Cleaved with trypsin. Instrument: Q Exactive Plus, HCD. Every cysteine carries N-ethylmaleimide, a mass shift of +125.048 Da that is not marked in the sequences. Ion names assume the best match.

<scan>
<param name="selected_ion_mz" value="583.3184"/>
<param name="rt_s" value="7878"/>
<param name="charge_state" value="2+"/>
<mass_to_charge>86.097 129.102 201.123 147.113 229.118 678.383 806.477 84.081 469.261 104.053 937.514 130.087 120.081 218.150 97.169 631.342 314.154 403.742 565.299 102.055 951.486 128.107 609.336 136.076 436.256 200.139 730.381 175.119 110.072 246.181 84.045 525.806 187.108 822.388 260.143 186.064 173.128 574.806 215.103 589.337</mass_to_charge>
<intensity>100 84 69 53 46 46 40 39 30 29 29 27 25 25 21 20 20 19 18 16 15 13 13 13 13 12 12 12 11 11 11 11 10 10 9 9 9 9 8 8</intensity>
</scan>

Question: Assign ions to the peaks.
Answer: 147.113 y(1) | 218.150 y(2) | 436.256 y(4) | 565.299 y(5) | 678.383 y(6) | 806.477 y(7) | 403.742 y(7)++ | 937.514 y(8) | 469.261 y(8)++ | 525.806 y(9)++ | 229.118 b(2) | 730.381 b(6) | 129.102 y(1)-H2O | 130.087 y(1)-NH3 | 200.139 y(2)-H2O | 201.123 a(2) | 574.806 precursor-NH3++ | 260.143 internal-MK | 84.045 imm E-H2O | 84.081 imm K-NH3 | 86.097 imm L/I | 102.055 imm E | 104.053 imm M | 120.081 imm F

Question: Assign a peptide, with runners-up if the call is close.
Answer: DLMKIEAFAK - secure, 99%

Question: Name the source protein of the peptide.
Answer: Fatty acid synthase (FASN1, B7Z001), residues 649 to 658 (shared; other genes: 1).

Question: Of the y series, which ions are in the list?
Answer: y1, y2, y4, y5, y6, y7, y8 and y9.

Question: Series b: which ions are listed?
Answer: b2 and b6.